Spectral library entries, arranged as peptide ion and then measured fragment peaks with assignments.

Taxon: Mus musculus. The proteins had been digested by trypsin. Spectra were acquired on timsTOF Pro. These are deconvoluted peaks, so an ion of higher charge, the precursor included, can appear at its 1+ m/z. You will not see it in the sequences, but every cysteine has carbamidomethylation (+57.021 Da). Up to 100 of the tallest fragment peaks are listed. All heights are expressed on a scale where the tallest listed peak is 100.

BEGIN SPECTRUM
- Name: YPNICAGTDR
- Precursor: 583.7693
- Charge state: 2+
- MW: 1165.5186
|m/z|height|label|
|---:|---:|---:|
|212.1037|2|int(PN)|
|228.1342|1|int(NI)|
|233.1266|2|a2|
|242.1868|1||
|259.1398|1||
|261.1212|4|b2|
|265.1275|2||
|299.2049|1||
|304.1271|1||
|309.1531|2||
|325.1841|3|int(PNI)|
|333.1227|2||
|350.2132|1||
|355.1589|1||
|357.1804|2||
|358.1383|5|b3-NH3|
|375.1663|9|b3|
|385.5375|2||
|409.2194|3||
|411.0932|2||
|427.6032|2||
|431.1571|3||
|437.2204|2||
|448.2126|13|y4|
|454.2107|4||
|460.2539|7|a4|
|477.2414|10||
|488.1895|2||
|488.2476|4|b4|
|492.7275|2||
|498.7061|3||
|515.2383|2||
|519.2498|23|y5|
|538.2372|4||
|568.2522|2||
|569.2875|3||
|569.8022|4||
|574.7616|8|precursor-H2O(2+)|
|624.3101|10||
|632.0501|2||
|635.2575|2||
|663.2526|2||
|674.3214|2||
|676.2966|2||
|679.2802|68|y6|
|690.3121|2||
|692.0225|2||
|695.2972|3||
|701.3936|2||
|737.3945|2||
|740.3187|2||
|747.4293|1||
|751.4075|1||
|790.3611|2||
|792.3651|33|y7|
|794.4135|4||
|796.4113|2||
|802.3524|7||
|807.3789|1||
|821.4237|4||
|863.3707|1||
|867.4033|2||
|874.3587|2||
|885.4212|2||
|887.4190|2||
|889.3865|6|y8-NH3|
|890.4346|2||
|906.4081|56|y8|
|917.3842|5||
|918.3760|2||
|949.4290|2||
|950.4377|3||
|953.4205|2||
|961.5523|6||
|968.4277|5||
|978.4814|4||
|986.4380|7|y9-NH3|
|1003.4607|100|y9|
|1021.4007|3||
|1032.5087|2||
|1035.5819|2||
|1048.4465|2||
|1053.5146|1||
|1071.4919|1||
|1078.5573|2||
|1095.5126|1||
|1103.4888|3||
|1119.5806|3||
|1121.5099|4||
|1130.5563|4||
|1150.5023|9||
|1157.5721|3||
|1166.5256|75|precursor|
|1186.5875|2||
|1209.6230|1||
|1819.8926|3||
END SPECTRUM
Estimated probability: 0.99

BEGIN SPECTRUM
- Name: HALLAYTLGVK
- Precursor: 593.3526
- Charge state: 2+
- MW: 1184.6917
|m/z|height|label|
|---:|---:|---:|
|202.0804|2||
|209.1043|4|b2|
|215.1384|2||
|230.0788|2||
|239.0996|2||
|271.1136|2||
|280.1417|2||
|292.1256|2||
|299.1348|8||
|303.2055|7|y3|
|304.1601|3||
|304.1848|2||
|306.1415|3||
|314.1366|2||
|322.1859|5|b3|
|364.1621|4||
|377.2083|3||
|380.1808|3||
|384.1939|3||
|385.7107|3|b7(2+)|
|412.2159|3||
|416.2310|4||
|416.2849|7|y4|
|433.2793|4||
|435.2711|11|b4|
|442.2625|4|b8(2+)|
|465.7140|3||
|480.2696|3||
|506.3076|17|b5|
|508.2844|3||
|517.3344|5|y5|
|520.2693|3||
|527.3027|3||
|544.3137|4||
|572.3733|3||
|579.3268|3||
|584.8502|11|precursor-NH3(2+)|
|586.5311|3||
|597.3553|3||
|604.3597|3||
|606.3470|5||
|624.3529|6||
|656.3783|7||
|659.1031|3||
|669.3678|8|b6|
|675.4064|3||
|680.3929|6|y6|
|692.0847|3||
|692.6647|3||
|699.0087|4||
|718.3797|3||
|729.3472|3||
|751.4360|25|y7|
|752.1759|3||
|752.4055|4|b7-H2O|
|765.9323|3||
|770.4192|10|b7|
|773.3867|3||
|812.4393|3||
|827.4426|4||
|827.9214|3||
|831.4895|5||
|850.4070|3||
|865.5200|18||
|878.4211|3||
|883.5071|4|b8|
|888.4858|2||
|893.4482|3||
|905.5354|3||
|940.5223|12|b9|
|943.4636|2||
|956.9680|3||
|958.4611|2||
|962.9556|2||
|967.9955|2||
|973.4346|2||
|974.4443|3||
|977.6019|41|y9|
|995.5211|2||
|1039.5798|3|b10|
|1048.6392|21|y10|
|1049.5048|3||
|1059.6097|2||
|1075.5669|2||
|1097.0295|2||
|1139.5854|2||
|1185.6987|100|precursor|
|1186.5735|4||
|1186.6327|2||
|1200.6512|4||
|1305.1061|2||
|1473.7078|2||
|1720.8490|5||
|1750.8452|4||
|1767.8844|15||
|1803.8340|3||
|1930.9335|9||
|2076.9700|6||
|2093.9888|11||
|2208.0769|4||
END SPECTRUM
Estimated probability: 0.99